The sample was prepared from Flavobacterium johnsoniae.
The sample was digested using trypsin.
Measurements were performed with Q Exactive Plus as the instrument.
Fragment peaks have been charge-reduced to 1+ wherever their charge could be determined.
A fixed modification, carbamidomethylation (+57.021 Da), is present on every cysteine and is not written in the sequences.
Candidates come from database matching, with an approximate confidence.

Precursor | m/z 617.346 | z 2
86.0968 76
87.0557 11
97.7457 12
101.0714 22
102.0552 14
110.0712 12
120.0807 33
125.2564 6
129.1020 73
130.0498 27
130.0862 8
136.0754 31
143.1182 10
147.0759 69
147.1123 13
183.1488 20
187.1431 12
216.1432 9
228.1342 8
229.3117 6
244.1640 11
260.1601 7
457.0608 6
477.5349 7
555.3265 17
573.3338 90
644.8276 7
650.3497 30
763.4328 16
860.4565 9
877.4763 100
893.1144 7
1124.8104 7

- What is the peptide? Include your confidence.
  KGTSYIINPLQ [99%]

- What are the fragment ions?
  877.4763 is b8 | 86.0968 is immonium L/I | 147.0759 is y1 | 136.0754 is immonium Y | 650.3497 is b6 | 130.0498 is y1-NH3 | 101.0714 is immonium Q | 763.4328 is b7 | 87.0557 is immonium N | 860.4565 is b8-NH3 | 228.1342 is int IN | 260.1601 is y2

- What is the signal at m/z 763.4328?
  The peak at m/z 763.4328 belongs to b7, i.e. the first 7 residues (KGTSYII), charge 1+.

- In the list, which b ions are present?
  b6, b7 and b8.

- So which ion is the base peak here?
  m/z 877.4763 is due to b8, that is, the first 8 residues (KGTSYIIN), charge 1+.

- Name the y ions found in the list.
  y1 and y2.